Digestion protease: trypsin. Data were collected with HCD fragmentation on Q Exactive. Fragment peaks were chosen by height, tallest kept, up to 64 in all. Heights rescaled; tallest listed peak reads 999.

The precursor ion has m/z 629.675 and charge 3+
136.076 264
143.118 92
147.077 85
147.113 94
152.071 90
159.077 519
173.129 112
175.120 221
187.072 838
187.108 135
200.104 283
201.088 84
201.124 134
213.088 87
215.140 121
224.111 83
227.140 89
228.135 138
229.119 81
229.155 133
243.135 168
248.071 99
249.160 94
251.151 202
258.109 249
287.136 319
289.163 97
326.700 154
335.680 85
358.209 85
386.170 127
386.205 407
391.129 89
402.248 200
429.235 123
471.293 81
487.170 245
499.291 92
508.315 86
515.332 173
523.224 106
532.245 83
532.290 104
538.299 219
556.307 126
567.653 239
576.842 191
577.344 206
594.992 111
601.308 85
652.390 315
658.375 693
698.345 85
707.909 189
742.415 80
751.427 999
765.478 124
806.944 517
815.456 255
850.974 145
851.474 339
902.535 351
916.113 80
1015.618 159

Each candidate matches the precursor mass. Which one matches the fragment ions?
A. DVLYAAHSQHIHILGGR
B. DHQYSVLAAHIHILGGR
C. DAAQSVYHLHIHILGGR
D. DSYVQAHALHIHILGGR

DAAQSVYHLHIHILGGR (C). Matched b and y ion counts: 8 for A, 8 for B, 19 for C and 10 for D.

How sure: 99%
Fragment matches: 136.076: imm. Y, 159.077: a2, 175.120: y1, 187.072: b2, 187.108: int SV, 200.104: int AQ, 228.135: int LGG, 251.151: int HL, 258.109: b3, 287.136: int AQS, 289.163: y3, 326.700: y6^2+, 386.170: b4, 386.205: int AQSV, 402.248: y4, 508.315: y9^2+, 515.332: y5, 567.653: y15^3+, 576.842: y10^2+, 577.344: y10^2+ isotope, 652.390: y6, 658.375: y11^2+, 707.909: y12^2+, 742.415: y13-H2O^2+, 751.427: y13^2+, 765.478: y7, 806.944: y14-NH3^2+, 815.456: y14^2+, 850.974: y15^2+, 902.535: y8, 1015.618: y9